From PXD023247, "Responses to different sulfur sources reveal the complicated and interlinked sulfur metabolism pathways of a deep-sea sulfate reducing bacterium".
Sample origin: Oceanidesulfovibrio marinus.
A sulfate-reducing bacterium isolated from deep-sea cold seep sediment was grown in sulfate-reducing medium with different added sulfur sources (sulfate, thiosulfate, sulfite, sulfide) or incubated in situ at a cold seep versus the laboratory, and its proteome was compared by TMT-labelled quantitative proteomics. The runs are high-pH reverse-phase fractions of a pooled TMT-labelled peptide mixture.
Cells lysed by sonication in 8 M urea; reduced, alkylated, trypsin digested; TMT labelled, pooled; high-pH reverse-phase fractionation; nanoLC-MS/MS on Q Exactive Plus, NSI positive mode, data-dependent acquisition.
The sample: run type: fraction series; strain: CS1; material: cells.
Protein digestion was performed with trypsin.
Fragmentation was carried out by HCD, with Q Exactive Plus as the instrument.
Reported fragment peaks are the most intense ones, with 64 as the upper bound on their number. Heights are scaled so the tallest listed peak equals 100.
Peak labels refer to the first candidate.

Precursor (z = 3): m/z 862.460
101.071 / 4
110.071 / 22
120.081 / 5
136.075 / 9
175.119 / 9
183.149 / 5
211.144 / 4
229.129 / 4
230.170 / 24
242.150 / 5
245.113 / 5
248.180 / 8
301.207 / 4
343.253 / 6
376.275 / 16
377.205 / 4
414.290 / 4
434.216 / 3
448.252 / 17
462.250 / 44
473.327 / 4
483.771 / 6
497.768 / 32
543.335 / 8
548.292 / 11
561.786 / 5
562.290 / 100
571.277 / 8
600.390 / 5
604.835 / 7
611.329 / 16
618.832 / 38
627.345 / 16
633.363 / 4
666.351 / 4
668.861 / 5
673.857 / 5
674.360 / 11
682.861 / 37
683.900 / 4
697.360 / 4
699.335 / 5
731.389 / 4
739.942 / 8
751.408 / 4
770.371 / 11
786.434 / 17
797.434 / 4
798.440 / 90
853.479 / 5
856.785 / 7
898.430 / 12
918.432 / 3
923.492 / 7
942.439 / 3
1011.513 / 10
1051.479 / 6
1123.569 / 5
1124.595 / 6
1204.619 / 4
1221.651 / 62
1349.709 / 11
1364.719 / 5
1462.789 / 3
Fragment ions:
175.119  y1
434.216  y3
571.277  y4
699.335  y5
770.371  y6
898.430  y7
1011.513  y8
1124.595  y9
1221.651  y10
611.329  y10++
1349.709  y11
1462.789  y12
301.207  b1
414.290  b2
543.335  b3
786.434  b5
923.492  b6
462.250  b6++
497.768  b7++
1123.569  b8
562.290  b8++
618.832  b9++
1364.719  b10
682.861  b10++
731.389  b11++
1204.619  y10-NH3
673.857  b10-H2O++
856.785  prec-NH3+++
183.149  int PL-CO
211.144  int PL
242.150  int LQ
101.071  immonium Q
110.071  immonium H
230.170  cleaved tag
What it could be:
- (+229.16)-AIEWGHAELQPLLQAQHQMR, near certain
Taxon: Oceanidesulfovibrio marinus
Neutral mass: 2584.358 Da